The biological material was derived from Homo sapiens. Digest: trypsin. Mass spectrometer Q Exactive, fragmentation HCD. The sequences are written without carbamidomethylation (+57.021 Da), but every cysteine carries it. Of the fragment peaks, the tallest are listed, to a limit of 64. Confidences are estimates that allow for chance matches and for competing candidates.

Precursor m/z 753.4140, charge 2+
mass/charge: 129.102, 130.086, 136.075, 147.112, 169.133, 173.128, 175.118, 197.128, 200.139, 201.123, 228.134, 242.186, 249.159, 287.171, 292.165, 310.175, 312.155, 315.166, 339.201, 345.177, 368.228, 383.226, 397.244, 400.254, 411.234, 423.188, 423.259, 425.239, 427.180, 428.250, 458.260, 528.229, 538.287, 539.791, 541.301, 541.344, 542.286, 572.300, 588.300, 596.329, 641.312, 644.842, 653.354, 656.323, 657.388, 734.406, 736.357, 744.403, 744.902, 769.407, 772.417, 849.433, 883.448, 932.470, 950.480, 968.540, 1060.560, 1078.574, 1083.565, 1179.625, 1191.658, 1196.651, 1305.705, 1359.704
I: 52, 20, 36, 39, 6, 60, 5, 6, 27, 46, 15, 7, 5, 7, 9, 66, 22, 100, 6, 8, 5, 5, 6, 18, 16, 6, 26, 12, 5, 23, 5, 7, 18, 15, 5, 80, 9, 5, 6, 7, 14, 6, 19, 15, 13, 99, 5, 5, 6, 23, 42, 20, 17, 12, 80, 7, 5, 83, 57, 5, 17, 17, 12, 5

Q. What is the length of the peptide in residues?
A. The peptide has 13 residues.

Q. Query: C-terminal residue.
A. Lysine, written K.

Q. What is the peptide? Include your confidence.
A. SLNIKTDPVDIYK
Probability correct: 0.99
Other candidates: none in contention

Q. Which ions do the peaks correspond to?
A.
mz,ion
129.102,y1-H2O
130.086,y1-NH3
136.075,Imm-Y
147.112,y1
169.133,int PV-CO
173.128,a2
197.128,int PV
200.139,int LN-CO
201.123,b2
228.134,int LN
242.186,int IK
287.171,a3
292.165,y2-H2O
310.175,y2
312.155,int DPV
315.166,b3
345.177,int KTD
400.254,a4
423.259,y3
425.239,int PVDI
427.180,int DPVD
428.250,b4
458.260,int IKTD
538.287,y4
539.791,y9(2+)
542.286,b10(2+)
588.300,int PVDIY
596.329,y10(2+)
644.842,y11-NH3(2+)
653.354,y11(2+)
657.388,b6
734.406,y6
744.403,p-H2O(2+)
744.902,p-NH3(2+)
772.417,b7
849.433,y7
932.470,y8-H2O
950.480,y8
968.540,b9
1060.560,y9-H2O
1078.574,y9
1083.565,b10
1179.625,b11-NH3
1191.658,y10
1196.651,b11
1305.705,y11
1359.704,b12

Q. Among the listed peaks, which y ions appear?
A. y1, y2, y3, y4, y6, y7, y8, y9, y10 and y11.